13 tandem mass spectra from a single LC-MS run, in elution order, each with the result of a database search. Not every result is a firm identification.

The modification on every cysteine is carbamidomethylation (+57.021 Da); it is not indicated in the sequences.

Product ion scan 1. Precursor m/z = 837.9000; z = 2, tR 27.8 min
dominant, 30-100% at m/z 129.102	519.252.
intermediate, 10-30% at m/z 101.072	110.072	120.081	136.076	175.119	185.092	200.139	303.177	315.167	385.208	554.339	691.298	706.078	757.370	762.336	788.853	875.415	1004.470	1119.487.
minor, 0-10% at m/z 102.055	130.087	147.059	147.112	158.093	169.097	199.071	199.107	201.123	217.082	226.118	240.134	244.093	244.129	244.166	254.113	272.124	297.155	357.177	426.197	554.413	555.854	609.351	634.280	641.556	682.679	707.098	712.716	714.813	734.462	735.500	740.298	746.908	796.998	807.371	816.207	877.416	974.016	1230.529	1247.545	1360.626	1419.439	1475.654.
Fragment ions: y1 (175.119) | y2 (303.177) | y4 (519.252) | y5 (634.280) | y6 (691.298) | y7 (762.336) | y8 (875.415) | y9 (1004.470) | y10 (1119.487) | y11 (1247.545) | y12 (1360.626) | y13 (1475.654) | b2 (200.139) | b3 (315.167) | y1-17 (158.093) | y11-17 (1230.529) | b3-18 (297.155) | internal-SE-18 (199.071) | internal-SE (217.082) | internal-QD (244.093) | internal-KD (244.129) | internal-DLQ (357.177) | Imm-Q (101.072) | Imm-E (102.055)
Ranking:
1) AKDLQDELAGN[Deamidated]SEQR - confident, 99%
Share of listed intensity explained: 48%
Backbone bonds with an ion: 12 of 14
Protein match: Structural maintenance of chromosomes protein 3 (SMC3, Q9UQE7)
Measured neutral mass: 1673.785 Da

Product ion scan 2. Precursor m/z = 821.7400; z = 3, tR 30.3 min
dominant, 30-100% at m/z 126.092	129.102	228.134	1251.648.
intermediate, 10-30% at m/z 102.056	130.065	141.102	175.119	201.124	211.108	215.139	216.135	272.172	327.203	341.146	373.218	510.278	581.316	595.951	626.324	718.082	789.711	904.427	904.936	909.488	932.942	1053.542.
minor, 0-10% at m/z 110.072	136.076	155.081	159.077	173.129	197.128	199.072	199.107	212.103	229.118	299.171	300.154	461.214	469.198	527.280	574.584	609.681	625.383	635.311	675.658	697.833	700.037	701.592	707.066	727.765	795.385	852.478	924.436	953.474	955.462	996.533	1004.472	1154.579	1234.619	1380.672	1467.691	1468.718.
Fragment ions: y1 (175.119) | y2 (272.172) | y3 (373.218) | y4 (510.278) | y5 (581.316) | y8 (852.478) | y9 (909.488) | y10 (996.533) | y11 (1053.542) | y11(2+) (527.280) | y12 (1154.579) | y13 (1251.648) | y13(2+) (626.324) | y14 (1380.672) | y19(2+) (904.427) | y20(2+) (932.942) | y13-17 (1234.619) | y20-17(2+) (924.436) | b2-17 (212.103) | internal-VEA (300.154) | internal-PGGE (341.146) | Imm-E (102.056) | Imm-H (110.072) | y19(2+) isotope (904.936)
Ranking:
1) [Carbamyl]-GKVEAAGPGGESEPTGSGGTLAHTPR - probable, 90%
Share of listed intensity explained: 37%
Backbone bonds with an ion: 14 of 25
Protein match: Histone-lysine N-methyltransferase 2B (KMT2B, Q9UMN6)
Measured neutral mass: 2462.198 Da

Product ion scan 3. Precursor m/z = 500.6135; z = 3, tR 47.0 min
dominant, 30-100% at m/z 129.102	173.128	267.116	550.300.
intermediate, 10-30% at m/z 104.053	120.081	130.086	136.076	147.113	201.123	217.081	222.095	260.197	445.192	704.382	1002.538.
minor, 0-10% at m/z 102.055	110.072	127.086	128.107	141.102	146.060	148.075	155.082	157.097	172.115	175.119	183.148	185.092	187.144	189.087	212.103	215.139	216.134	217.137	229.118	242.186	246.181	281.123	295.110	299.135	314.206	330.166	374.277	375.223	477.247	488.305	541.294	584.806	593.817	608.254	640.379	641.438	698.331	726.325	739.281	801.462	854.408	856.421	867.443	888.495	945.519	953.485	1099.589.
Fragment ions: y1 (147.113) | y2 (246.181) | y3 (374.277) | y6 (641.438) | y7 (801.462) | y8 (888.495) | y9 (945.519) | y10 (1002.538) | y11 (1099.589) | y11(2+) (550.300) | y12(2+) (593.817) | b2 (201.123) | b3 (314.206) | y1-18 (129.102) | y1-17 (130.086) | y11-18(2+) (541.294) | y12-18(2+) (584.806) | a2 (173.128) | internal-PG-28 (127.086) | internal-PG (155.082) | internal-SP-28 (157.097) | internal-SP (185.092) | internal-PGG (212.103) | internal-IK (242.186) | internal-SPGG (299.135)
Ranking:
1) SILSPGGSCGPIKVK - confident, 99%
Share of listed intensity explained: 54%
Backbone bonds with an ion: 11 of 14
Protein match: General transcription factor II-I (GTF2I, P78347)
Measured neutral mass: 1498.819 Da

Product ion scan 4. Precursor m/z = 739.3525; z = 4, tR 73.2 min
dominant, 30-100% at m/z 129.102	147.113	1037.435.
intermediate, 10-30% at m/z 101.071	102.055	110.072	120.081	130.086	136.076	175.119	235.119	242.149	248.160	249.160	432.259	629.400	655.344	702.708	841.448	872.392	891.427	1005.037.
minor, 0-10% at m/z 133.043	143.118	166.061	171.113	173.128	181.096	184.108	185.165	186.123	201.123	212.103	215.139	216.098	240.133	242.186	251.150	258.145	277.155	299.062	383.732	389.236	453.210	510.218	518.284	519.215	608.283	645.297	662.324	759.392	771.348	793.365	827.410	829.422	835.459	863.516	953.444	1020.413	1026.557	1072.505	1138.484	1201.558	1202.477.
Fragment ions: y1 (147.113) | y3 (389.236) | y4 (518.284) | y5 (655.344) | y7 (841.448) | y9 (1026.557) | y15(2+) (829.422) | b5 (662.324) | b6 (793.365) | b8 (1037.435) | b8(2+) (519.215) | y1-18 (129.102) | y1-17 (130.086) | y2-18 (258.145) | y19-18(2+) (1072.505) | b5-17 (645.297) | b8-17 (1020.413) | b8-18(2+) (510.218) | a1 (101.071) | internal-SVHE (453.210) | Imm-E (102.055) | Imm-H (110.072) | Imm-F (120.081)
Ranking:
1) QFRTEMEDLM[Oxidation]SSKDDVGKSVHELEK - probable, 90%
Share of listed intensity explained: 50%
Backbone bonds with an ion: 10 of 24
Protein match: Myosin-9 (MYH9, P35579)
Measured neutral mass: 2953.381 Da

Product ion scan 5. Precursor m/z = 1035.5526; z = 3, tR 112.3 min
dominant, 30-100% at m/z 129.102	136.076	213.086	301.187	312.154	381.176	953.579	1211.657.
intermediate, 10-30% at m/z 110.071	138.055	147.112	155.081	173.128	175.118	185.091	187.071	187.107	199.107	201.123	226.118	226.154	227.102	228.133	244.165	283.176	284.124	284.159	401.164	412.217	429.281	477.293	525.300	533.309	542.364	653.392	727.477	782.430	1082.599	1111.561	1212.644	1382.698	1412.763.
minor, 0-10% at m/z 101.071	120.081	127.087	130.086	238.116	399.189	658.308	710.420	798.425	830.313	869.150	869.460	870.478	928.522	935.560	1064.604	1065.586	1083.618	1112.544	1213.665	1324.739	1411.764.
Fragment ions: y1 (147.112) | y2 (244.165) | y3 (301.187) | y4 (429.281) | y5 (542.364) | y7 (727.477) | y9 (953.579) | y9(2+) (477.293) | y11 (1211.657) | y12 (1324.739) | y13 (1411.764) | b2 (187.071) | b4 (401.164) | b7 (658.308) | b11 (1111.561) | b14 (1382.698) | y1-18 (129.102) | y1-17 (130.086) | y2-18 (226.154) | y3-18 (283.176) | y3-17 (284.159) | y9-18 (935.560) | y10-18 (1064.604) | y10-17 (1065.586) | internal-APD (284.124) | internal-PDV (312.154) | internal-PDVS (399.189) | internal-PEGK (412.217) | internal-PEGKL (525.300) | internal-PEGKLK (653.392)
Ranking:
1) ADVDISGPKIDVTAPDVSIEEPEGKLKGPK - confident, 99%
Share of listed intensity explained: 52%
Backbone bonds with an ion: 15 of 29
Protein match: Neuroblast differentiation-associated protein AHNAK (AHNAK, Q09666)
Measured neutral mass: 3103.636 Da

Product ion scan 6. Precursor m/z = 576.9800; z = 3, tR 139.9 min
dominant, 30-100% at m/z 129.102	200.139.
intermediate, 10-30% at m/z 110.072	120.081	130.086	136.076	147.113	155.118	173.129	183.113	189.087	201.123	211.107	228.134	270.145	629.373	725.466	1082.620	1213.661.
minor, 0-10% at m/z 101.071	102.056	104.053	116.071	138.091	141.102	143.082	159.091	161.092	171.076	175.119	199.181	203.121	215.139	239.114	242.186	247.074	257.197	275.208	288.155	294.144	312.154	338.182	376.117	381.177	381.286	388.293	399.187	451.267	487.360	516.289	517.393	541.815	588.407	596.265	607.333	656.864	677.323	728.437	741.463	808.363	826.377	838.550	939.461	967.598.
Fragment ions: y1 (147.113) | y2 (275.208) | y3 (388.293) | y4 (487.360) | y5 (588.407) | y6 (725.466) | y7 (838.550) | y8 (967.598) | y9 (1082.620) | y9(2+) (541.815) | y10 (1213.661) | y10(2+) (607.333) | y11(2+) (656.864) | b2 (228.134) | y1-18 (129.102) | y1-17 (130.086) | y2-18 (257.197) | b2-17 (211.107) | b4-17 (399.187) | a2 (200.139) | internal-ST-28 (161.092) | internal-ST-18 (171.076) | internal-LS-28 (173.129) | internal-LS-18 (183.113) | internal-ST (189.087) | internal-LS (201.123) | internal-HT (239.114) | internal-LK (242.186) | internal-MD (247.074) | internal-STV-18 (270.145) | internal-STV (288.155) | internal-HTV (338.182) | internal-MDE (376.117) | internal-IHTV (451.267) | Imm-E (102.056) | Imm-M (104.053) | Imm-H (110.072)
Ranking:
1) NLSTVMDEIHTVLKK at M+1 - likely, 80%
2) N[Deamidated]LSTVMDEIHTVLKK - unlikely, 5%
Protein match: Cell division cycle and apoptosis regulator protein 1 (CCAR1, Q8IX12)
Measured neutral mass: 1727.918 Da (M+1 peak)

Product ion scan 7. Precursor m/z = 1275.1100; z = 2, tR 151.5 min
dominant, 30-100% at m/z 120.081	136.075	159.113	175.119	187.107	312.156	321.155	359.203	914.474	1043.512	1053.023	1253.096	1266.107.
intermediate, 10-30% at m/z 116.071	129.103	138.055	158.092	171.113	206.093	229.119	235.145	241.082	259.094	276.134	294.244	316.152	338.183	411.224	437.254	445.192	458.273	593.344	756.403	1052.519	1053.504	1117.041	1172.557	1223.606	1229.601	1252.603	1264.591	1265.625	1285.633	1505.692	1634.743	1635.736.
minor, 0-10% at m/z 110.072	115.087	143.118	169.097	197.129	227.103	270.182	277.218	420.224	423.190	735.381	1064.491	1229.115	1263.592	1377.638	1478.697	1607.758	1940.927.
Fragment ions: y1 (175.119) | y2 (338.183) | y3 (437.254) | y5 (593.344) | y6 (756.403) | y8 (914.474) | y9 (1043.512) | y10 (1172.557) | y11 (1285.633) | y17(2+) (1052.519) | y18(2+) (1117.041) | b2 (187.107) | b3 (316.152) | b4 (445.192) | b10 (1263.592) | b12 (1505.692) | b13 (1634.743) | y1-17 (158.092) | y2-17 (321.155) | y3-17 (420.224) | b2-18 (169.097) | a2 (159.113) | precursor-17(2+) (1266.107) | internal-VE (229.119) | internal-EE-18 (241.082) | internal-EE (259.094) | internal-FQ (276.134) | Imm-F (120.081) | Imm-Y (136.075) | y17(2+) isotope (1053.023) | b10 isotope (1264.591) | b13 isotope (1635.736)
Ranking:
1) SVEEFQCLNRIEEGTYGVVYR at M+1 - probable, 90%
Share of listed intensity explained: 67%
Backbone bonds with an ion: 12 of 20
Measured neutral mass: 2548.205 Da (M+1 peak)

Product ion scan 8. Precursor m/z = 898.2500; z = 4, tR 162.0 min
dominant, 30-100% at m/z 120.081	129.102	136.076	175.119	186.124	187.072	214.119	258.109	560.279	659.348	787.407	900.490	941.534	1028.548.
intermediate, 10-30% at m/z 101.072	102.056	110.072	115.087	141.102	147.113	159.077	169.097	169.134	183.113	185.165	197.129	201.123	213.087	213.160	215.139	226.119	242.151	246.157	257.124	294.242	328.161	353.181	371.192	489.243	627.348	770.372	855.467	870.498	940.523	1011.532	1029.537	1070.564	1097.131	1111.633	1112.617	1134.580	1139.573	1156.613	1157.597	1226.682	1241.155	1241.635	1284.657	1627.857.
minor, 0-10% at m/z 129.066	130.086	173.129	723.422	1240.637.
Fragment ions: y1 (175.119) | y2 (246.157) | y4 (489.243) | y5 (560.279) | y6 (659.348) | y7 (787.407) | y8 (900.490) | y9 (1028.548) | y10 (1156.613) | y11 (1284.657) | y29(3+) (1111.633) | b2 (187.072) | b3 (258.109) | b4 (371.192) | b6 (627.348) | b20(2+) (1097.131) | y7-17 (770.372) | y9-17 (1011.532) | y10-17 (1139.573) | b4-18 (353.181) | a2 (159.077) | internal-QL (242.151) | internal-QQ (257.124) | Imm-Q (101.072) | Imm-E (102.056)
Ranking:
1) DAALKQLEALEKEKAAKLEILQQQLQVANEAR - confident, 99%
Share of listed intensity explained: 46%
Backbone bonds with an ion: 15 of 31
Protein match: Nuclear mitotic apparatus protein 1 (NUMA1, Q14980)
Measured neutral mass: 3588.971 Da

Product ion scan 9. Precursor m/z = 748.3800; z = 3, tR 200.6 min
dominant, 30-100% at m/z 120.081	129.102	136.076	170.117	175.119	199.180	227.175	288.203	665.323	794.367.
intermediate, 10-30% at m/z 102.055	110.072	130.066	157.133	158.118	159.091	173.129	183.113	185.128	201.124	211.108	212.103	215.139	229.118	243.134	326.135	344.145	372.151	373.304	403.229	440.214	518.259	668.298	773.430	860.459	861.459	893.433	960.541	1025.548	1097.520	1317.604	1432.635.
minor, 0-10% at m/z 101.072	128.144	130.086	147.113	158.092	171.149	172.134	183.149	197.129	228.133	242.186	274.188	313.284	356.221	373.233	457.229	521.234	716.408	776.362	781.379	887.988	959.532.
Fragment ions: y1 (175.119) | y2 (288.203) | y3 (403.229) | y4 (518.259) | y5 (665.323) | y6 (794.367) | y7 (893.433) | y9 (1097.520) | y11 (1317.604) | y12 (1432.635) | b2 (227.175) | b3 (356.221) | y1-17 (158.092) | y6-18 (776.362) | a2 (199.180) | internal-EV-28 (201.124) | internal-EV-18 (211.108) | internal-LE-28 (215.139) | internal-EV (229.118) | internal-LK (242.186) | internal-LE (243.134) | internal-EVD-18 (326.135) | internal-EVD (344.145) | internal-LEVD (457.229) | Imm-E (102.055) | Imm-F (120.081) | Imm-Y (136.076)
Ranking:
1) ILEVDLKN[Deamidated]GYGFVEFDDLR - confident, 99%
Share of listed intensity explained: 58%
Backbone bonds with an ion: 12 of 18
Protein match: Serine/arginine-rich splicing factor 4 (SRSF4, Q08170)
Measured neutral mass: 2242.118 Da

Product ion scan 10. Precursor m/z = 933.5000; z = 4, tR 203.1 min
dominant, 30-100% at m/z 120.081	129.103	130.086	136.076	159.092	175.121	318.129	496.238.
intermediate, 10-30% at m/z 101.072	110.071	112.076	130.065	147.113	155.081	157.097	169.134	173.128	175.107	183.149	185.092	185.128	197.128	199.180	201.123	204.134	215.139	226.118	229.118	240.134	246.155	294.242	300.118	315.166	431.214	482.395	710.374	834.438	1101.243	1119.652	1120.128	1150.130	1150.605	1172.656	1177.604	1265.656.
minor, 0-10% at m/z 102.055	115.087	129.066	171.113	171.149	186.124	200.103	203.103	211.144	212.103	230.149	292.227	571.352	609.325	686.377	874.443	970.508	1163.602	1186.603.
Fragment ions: y1 (147.113) | y2 (204.134) | y4 (496.238) | y5 (609.325) | y6 (710.374) | y21(2+) (1150.130) | b2 (203.103) | b3 (318.129) | b4 (431.214) | y1-18 (129.103) | y1-17 (130.086) | y2-18 (186.124) | y3-18 (315.166) | b2-18 (185.092) | b3-18 (300.118) | a2 (175.107) | Imm-Q (101.072) | Imm-E (102.055) | Imm-Y (136.076) | Imm-W (159.092)
Ranking:
1) TTDLLTDWEKTKPVTGNLRPEEALQALTIYEGK - probable, 90%
Share of listed intensity explained: 44%
Backbone bonds with an ion: 9 of 32
Protein match: Cytoplasmic dynein 1 heavy chain 1 (DYNC1H1, Q14204)
Measured neutral mass: 3729.971 Da

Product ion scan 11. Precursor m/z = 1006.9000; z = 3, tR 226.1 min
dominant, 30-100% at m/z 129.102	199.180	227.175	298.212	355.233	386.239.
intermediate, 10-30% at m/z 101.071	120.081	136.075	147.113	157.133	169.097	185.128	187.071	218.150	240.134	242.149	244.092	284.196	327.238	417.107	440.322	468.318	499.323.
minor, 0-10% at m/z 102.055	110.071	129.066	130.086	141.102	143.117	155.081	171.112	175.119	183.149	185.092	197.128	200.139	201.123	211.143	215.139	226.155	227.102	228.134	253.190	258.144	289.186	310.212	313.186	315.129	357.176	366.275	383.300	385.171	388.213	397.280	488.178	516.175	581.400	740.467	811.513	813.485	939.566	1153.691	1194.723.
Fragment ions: y1 (147.113) | y2 (218.150) | y3 (289.186) | y4 (386.239) | y5 (499.323) | y7 (740.467) | y9 (939.566) | y11 (1153.691) | b2 (227.175) | b3 (298.212) | b5 (468.318) | b6 (581.400) | y1-18 (129.102) | y1-17 (130.086) | y2-18 (200.139) | y2-17 (201.123) | a2 (199.180) | a5 (440.322) | internal-PA-28 (141.102) | internal-IG-28 (143.117) | internal-LA-28 (157.133) | internal-PA (169.097) | internal-IG (171.112) | internal-IP-28 (183.149) | internal-LA (185.128) | internal-EG (187.071) | internal-TL-18 (197.128) | internal-IP (211.143) | internal-TL (215.139) | internal-IN (228.134) | internal-PAA (240.134) | internal-LQ (242.149) | internal-NE (244.092) | internal-IGL (284.196) | internal-LQA (313.186) | internal-NEA (315.129) | internal-LQI (355.233) | internal-INE (357.176) | internal-IGLI (397.280) | Imm-Q (101.071) | Imm-E (102.055)
Ranking:
1) ILAIGLINEALDEGDAQKTLQALQIPAAK at M+1 - likely, 70%
2) ILAIGLIN[Deamidated]EALDEGDAQKTLQALQIPAAK - unlikely, 10%
3) ILAIGLINEALDEGDAQ[Deamidated]KTLQALQIPAAK - unlikely, 5%
Protein match: Ras GTPase-activating-like protein IQGAP1 (IQGAP1, P46940)
Measured neutral mass: 3017.678 Da (M+1 peak)

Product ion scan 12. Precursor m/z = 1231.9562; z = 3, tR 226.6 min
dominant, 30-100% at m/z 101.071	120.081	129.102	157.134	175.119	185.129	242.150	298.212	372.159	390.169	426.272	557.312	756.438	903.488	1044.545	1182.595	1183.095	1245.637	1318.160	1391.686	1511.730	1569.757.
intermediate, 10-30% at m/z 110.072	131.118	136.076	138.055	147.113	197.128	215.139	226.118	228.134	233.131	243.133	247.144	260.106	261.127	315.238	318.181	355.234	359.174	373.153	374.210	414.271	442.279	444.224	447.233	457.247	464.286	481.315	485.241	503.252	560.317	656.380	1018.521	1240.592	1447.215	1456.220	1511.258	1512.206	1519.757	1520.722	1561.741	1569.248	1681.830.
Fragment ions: y1 (175.119) | y5 (447.233) | y6 (560.317) | y9 (903.488) | y10 (1018.521) | y12 (1245.637) | y16 (1561.741) | y20(2+) (1044.545) | y22(2+) (1182.595) | y25(2+) (1318.160) | y26(2+) (1391.686) | y28(2+) (1519.757) | b2 (185.129) | b3 (298.212) | b4 (426.272) | b5 (557.312) | b6 (656.380) | y27-17(2+) (1447.215) | a2 (157.134) | internal-TL-18 (197.128) | internal-TL (215.139) | internal-VQ (228.134) | internal-LQ (242.150) | internal-IE (243.133) | internal-QM (260.106) | internal-LLQ (355.234) | internal-QMV (359.174) | Imm-Q (101.071) | Imm-F (120.081) | y22(2+) isotope (1183.095)
Ranking:
1) ALLQMVQQFGVDFEKRIEGSGDQVDTLELSGGAR - probable, 90%
Share of listed intensity explained: 56%
Backbone bonds with an ion: 16 of 33
Protein match: Dynamin-2 (DNM2, P50570)
Measured neutral mass: 3692.847 Da

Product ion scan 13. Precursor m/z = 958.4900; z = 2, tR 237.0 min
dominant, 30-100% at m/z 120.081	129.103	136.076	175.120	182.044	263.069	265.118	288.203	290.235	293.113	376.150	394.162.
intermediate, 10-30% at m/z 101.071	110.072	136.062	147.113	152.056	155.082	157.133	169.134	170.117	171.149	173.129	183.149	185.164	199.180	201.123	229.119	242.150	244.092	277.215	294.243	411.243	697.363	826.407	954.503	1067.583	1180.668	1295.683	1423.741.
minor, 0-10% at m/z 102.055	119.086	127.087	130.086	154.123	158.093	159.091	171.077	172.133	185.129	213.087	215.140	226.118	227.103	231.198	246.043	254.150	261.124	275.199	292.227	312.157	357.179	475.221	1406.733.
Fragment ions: y1 (175.120) | y2 (288.203) | y5 (697.363) | y6 (826.407) | y7 (954.503) | y8 (1067.583) | y9 (1180.668) | y10 (1295.683) | y11 (1423.741) | b2 (293.113) | b3 (394.162) | y1-17 (158.093) | y11-17 (1406.733) | b3-18 (376.150) | b4-18 (475.221) | a2 (265.118) | internal-TV-28 (173.129) | internal-TV (201.123) | internal-DI (229.119) | internal-QD (244.092) | internal-QDI (357.179) | Imm-Q (101.071) | Imm-E (102.055) | Imm-F (120.081) | Imm-Y (136.076)
Ranking:
1) YETVQDILKEFFDLR - confident, 99%
Share of listed intensity explained: 55%
Backbone bonds with an ion: 11 of 14
Protein match: DNA topoisomerase 2-beta (TOP2B, Q02880)
Measured neutral mass: 1914.965 Da

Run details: Species sampled: Homo sapiens. Experimental condition: material: peripheral blood mononuclear cells; treatment: inflammatory stimulation; extract: nuclear proteins; method: Q Exactive LC-MS/MS. The enzyme used for digestion was trypsin. Fragmentation type: HCD.